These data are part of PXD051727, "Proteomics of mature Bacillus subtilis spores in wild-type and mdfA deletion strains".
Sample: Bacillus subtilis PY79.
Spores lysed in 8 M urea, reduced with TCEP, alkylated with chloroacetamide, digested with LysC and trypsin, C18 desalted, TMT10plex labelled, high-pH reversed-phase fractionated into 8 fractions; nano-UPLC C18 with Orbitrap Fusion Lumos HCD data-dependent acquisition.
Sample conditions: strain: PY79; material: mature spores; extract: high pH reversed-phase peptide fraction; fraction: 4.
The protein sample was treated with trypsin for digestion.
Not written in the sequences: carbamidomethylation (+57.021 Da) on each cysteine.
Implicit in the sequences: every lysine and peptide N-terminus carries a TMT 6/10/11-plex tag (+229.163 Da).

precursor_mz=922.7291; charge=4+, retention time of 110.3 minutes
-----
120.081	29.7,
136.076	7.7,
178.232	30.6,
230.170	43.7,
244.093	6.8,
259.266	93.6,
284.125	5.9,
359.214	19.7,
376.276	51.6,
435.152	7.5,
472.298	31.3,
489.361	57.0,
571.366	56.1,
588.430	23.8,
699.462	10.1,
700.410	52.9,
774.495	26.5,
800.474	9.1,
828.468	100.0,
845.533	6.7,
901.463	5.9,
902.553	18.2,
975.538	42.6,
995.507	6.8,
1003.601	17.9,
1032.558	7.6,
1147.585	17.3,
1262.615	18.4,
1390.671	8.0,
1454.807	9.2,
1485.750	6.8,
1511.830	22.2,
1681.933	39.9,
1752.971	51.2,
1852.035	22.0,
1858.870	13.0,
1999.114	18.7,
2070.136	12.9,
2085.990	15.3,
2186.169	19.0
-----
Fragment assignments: no assignments
Proposed peptide: not identified
Observed mass: 3686.887 Da